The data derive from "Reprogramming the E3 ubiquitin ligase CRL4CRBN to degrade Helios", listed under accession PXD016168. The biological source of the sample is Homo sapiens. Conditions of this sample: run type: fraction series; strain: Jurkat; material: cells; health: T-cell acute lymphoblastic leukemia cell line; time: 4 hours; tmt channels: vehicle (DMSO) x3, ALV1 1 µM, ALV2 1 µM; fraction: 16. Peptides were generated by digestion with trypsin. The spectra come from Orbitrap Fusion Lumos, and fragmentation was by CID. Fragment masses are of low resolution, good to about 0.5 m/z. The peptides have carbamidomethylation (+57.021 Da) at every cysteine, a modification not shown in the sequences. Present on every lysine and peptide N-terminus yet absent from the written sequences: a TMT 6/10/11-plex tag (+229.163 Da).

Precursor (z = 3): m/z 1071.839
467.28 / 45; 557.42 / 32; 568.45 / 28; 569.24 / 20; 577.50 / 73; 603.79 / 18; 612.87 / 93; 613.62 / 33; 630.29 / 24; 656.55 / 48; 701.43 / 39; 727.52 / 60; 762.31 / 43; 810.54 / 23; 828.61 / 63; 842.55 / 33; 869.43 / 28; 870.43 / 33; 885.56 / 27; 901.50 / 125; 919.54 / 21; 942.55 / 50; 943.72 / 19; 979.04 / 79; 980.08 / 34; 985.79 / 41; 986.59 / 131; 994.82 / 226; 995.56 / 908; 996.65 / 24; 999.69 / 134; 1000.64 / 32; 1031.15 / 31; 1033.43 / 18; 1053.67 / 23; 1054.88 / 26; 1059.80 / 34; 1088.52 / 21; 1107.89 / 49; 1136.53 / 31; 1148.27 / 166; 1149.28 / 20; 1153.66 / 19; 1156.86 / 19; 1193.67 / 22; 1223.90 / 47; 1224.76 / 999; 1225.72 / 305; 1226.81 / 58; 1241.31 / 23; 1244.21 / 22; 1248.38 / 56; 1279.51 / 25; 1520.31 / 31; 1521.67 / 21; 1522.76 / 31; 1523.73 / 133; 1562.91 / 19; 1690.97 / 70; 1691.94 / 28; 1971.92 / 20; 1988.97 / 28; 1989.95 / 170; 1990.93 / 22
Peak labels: 630.29: y4, 701.43: y5, 919.54: y6, 1523.73: y12, 762.31: y12^2, 1989.95: y17, 995.56: y17^2, 1031.15: y18^2, 1059.80: y19^2, 1193.67: y23^2, 1244.21: y24^2, 557.42: b3, 727.52: b5, 828.61: b6, 885.56: b7, 942.55: b8, 999.69: b9, 1153.66: b11, 1224.76: b12, 612.87: b12^2, 1562.91: b16, 1690.97: b17, 1148.27: b23^2, 1520.31: b28^2, 901.50: y6-H2O, 1971.92: y17-H2O, 986.59: y17-H2O^2, 810.54: b6-H2O, 943.72: b8 M+1, 1000.64: b9 M+1, 1225.72: b12 M+1, 1691.94: b17 M+1, 1990.93: y17 M+1
Best hit: QAQVATGGGPGAPPGSQPDYSAAW(+31.99)AEYYR 85%
Mods: dioxidation on W24
Chemical formula: C139[13C]4H206N37[15N]O47
Calculated monoisotopic mass: 3212.5002 Da
Explained intensity: 76%
Bond coverage: 15 of 28
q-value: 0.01
Protein's organism: Homo sapiens
Observed mass: 3212.495 Da
Residues whose order the peaks leave open: Q1-Q3, V4-A5, P13-S16, P18-A23, E26-Y28